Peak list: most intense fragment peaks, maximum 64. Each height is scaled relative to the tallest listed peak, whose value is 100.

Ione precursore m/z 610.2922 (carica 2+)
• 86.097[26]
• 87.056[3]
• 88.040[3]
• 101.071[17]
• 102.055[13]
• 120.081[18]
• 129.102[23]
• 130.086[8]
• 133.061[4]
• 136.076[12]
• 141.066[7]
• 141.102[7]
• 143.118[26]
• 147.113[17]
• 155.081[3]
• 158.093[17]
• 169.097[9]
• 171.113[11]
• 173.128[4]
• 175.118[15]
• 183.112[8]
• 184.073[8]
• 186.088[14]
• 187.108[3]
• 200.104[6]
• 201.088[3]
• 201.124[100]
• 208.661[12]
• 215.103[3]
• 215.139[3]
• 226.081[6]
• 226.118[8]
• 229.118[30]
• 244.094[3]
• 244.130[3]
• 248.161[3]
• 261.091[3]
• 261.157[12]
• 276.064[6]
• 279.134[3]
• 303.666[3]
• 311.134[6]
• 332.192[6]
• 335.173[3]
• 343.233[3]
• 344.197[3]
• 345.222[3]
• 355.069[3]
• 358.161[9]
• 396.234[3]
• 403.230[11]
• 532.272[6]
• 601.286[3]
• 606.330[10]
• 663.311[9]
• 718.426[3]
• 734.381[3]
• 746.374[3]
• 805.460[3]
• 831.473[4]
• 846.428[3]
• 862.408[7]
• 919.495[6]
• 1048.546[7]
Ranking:
1) DLEAQMEAANK (prob. 99%)
Molecular formula: C49H82N14O20S | Theoretical neutral mass: 1218.5551 Da | Bond coverage: 8 of 10 | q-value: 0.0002 | Order taken from the database: D1-L2, A4-Q5
Matched peaks: 201.12 (a2), 229.12 (b2), 86.10 (immonium L/I), 129.10 (y1-H2O), 101.07 (immonium Q), 158.09 (internal-AN-CO), 147.11 (y1), 186.09 (internal-AN), 102.06 (immonium E), 261.16 (y2), 403.23 (y4), 663.31 (y6), 358.16 (b3), 130.09 (y1-NH3), 862.41 (y8), 532.27 (y5), 200.10 (internal-AQ), 332.19 (y3), 201.09 (internal-EA), 244.13 (y2-NH3), 88.04 (a1), 261.09 (internal-ME), 87.06 (immonium N)

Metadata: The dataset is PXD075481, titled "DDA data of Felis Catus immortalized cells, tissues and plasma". Sample origin: Felis catus. Sample details: material: brain tissue; health: healthy. The digestion used trypsin. Setup: Q Exactive HF, HCD.